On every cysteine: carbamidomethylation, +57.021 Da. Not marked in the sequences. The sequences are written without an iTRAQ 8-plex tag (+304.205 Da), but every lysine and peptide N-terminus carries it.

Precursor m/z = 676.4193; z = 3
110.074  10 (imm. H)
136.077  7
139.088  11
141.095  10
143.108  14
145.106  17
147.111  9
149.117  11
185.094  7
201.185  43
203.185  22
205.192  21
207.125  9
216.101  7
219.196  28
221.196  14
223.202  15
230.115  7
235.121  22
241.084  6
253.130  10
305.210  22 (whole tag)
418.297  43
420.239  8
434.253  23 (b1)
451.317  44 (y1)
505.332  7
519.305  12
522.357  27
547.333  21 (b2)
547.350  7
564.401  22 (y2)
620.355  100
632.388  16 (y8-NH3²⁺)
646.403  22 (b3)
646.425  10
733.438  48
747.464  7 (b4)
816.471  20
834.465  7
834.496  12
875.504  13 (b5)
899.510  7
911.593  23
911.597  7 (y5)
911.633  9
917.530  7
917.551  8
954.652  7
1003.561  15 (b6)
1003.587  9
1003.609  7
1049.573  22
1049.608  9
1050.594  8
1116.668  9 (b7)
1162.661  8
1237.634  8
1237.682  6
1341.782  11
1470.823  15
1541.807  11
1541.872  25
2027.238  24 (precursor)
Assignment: ELVTQQLPHLLK 0.99
Modifications: only the fixed ones | Error: -1.9 ppm | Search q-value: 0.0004 | Protein match: S100/CaBP-9k-type calcium binding subdomain domain-containing protein (FKBP1B, A0ABI7WVN8) | Residues the ladder does not order: P8-L10

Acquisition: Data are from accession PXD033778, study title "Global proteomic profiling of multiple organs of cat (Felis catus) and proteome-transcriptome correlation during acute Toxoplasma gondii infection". The sample under study is from Felis catus. Recorded for this sample: time: 7 days post-infection. The digest was prepared with trypsin. The mass spectrometer used for acquisition was TripleTOF 5600.